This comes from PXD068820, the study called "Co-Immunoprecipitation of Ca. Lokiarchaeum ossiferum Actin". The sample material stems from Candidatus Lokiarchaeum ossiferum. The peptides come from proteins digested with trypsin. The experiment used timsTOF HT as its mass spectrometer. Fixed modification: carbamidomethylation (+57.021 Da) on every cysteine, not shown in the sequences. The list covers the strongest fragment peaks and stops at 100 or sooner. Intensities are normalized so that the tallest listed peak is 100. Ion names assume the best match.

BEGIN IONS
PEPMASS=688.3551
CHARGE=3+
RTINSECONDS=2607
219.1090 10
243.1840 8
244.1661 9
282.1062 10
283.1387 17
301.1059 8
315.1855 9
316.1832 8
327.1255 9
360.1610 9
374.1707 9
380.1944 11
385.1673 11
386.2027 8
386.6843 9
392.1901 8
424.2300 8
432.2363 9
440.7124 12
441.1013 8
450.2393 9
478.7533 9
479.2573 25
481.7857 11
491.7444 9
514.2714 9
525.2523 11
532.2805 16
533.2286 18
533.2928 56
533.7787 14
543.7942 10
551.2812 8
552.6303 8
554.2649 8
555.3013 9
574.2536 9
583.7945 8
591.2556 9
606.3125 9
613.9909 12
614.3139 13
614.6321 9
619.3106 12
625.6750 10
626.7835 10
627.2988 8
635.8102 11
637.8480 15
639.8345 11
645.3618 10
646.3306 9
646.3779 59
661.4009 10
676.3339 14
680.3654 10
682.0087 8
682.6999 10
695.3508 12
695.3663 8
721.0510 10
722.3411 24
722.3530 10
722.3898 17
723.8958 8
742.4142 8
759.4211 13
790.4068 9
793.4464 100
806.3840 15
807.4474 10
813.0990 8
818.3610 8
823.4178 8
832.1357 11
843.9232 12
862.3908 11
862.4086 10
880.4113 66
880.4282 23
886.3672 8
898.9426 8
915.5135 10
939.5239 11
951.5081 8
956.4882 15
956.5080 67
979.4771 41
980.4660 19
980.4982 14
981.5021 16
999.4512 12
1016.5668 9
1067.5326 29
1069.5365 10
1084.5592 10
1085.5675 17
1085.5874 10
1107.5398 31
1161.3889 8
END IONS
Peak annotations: 244.1661 [y2], 533.2928 [y5], 646.3779 [y6], 793.4464 [y7], 956.5080 [y8], 478.7533 [y8++], 1084.5592 [y9], 380.1944 [b3], 479.2573 [b4], 722.3411 [b6], 880.4113 [b8], 440.7124 [b8++], 979.4771 [b9], 1107.5398 [b10], 554.2649 [b10++], 635.8102 [b11++], 1067.5326 [y9-NH3], 533.7787 [y9-H2O++], 806.3840 [b7-NH3], 862.4086 [b8-H2O], 627.2988 [b11-NH3++], 386.2027 [internal-TGVQ]
Top candidate: LHEVQDTGVQYFITTSPK
Estimated probability: 0.99
Elemental formula: C93H143N23O30
Error: +3.1 ppm
Matched intensity: 43%
Backbone bonds with an ion: 10 of 17
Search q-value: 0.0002
Protein: Dihydromethanophenazine:CoB--CoM heterodisulfide reductase subunit D (NEF87_000687, A0ABY6HLL8)
Protein positions: 340-357
Taxon: Candidatus Lokiarchaeum
Order taken from the database: L1-E3, Q5-D6, T7-G8, T14-S16, P17-K18